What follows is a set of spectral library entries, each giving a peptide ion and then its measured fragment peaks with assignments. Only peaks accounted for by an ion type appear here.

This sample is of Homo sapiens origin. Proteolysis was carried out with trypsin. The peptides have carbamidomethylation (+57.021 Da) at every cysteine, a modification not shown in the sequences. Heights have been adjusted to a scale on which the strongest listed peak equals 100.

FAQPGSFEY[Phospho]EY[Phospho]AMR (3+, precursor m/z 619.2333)
219.114, 13.4 = b_2 | 306.155, 31.3 = y_2 | 366.631, 18.7 = y_5-NH3^2 | 444.117, 15.7 = int EY[Phospho]A | 552.169, 46.0 = y_7-H2O^2 | 570.269, 29.1 = b_6-H2O | 588.277, 12.4 = b_6 | 718.320, 15.0 = b_7-NH3 | 735.347, 13.7 = b_7 | 745.149, 13.3 = int EY[Phospho]EY[Phospho]
746.268, 11.9 = y_11-H2O^2 | 746.756, 14.6 = y_11-NH3^2 | 749.274, 39.7 = y_5 | 755.260, 100.0 = y_11^2 | 992.303, 47.8 = y_6 | 1103.323, 15.9 = y_7-H2O | 1107.422, 16.2 = b_9
Confidence: confident, 99%